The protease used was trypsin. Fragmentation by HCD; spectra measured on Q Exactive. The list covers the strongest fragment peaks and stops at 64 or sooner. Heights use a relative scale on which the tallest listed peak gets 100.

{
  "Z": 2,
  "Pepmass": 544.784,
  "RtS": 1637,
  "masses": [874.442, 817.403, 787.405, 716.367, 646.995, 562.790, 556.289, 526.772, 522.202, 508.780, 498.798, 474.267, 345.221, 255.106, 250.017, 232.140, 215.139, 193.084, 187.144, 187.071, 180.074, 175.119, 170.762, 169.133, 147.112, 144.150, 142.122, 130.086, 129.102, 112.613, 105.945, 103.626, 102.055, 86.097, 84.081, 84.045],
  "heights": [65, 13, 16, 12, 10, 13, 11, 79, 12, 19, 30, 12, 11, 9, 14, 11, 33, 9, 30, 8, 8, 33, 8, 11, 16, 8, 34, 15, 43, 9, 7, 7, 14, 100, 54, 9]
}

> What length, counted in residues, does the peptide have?
Number of residues: 10.

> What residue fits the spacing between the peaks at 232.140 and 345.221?
Gap: 113.081 | Match: leucine or isoleucine (L/I) | Residue mass: 113.084

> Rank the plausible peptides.
- LTSANQEIGR [99%]

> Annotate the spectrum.
84.045 = E-H2O immonium, 86.097 = L/I immonium, 102.055 = E immonium, 175.119 = y1, 187.144 = a2, 215.139 = b2, 232.140 = y2, 345.221 = y3, 474.267 = y4, 716.367 = y6, 787.405 = y7, 874.442 = y8

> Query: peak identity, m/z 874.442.
The ion at m/z 874.442 is y8, corresponding to the last 8 residues (SANQEIGR), charge 1+.

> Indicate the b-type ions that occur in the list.
b2.

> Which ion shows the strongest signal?
m/z 86.097 is assigned as L/I immonium, that is, the immonium ion of leucine or isoleucine.

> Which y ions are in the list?
y1, y2, y3, y4, y6, y7 and y8.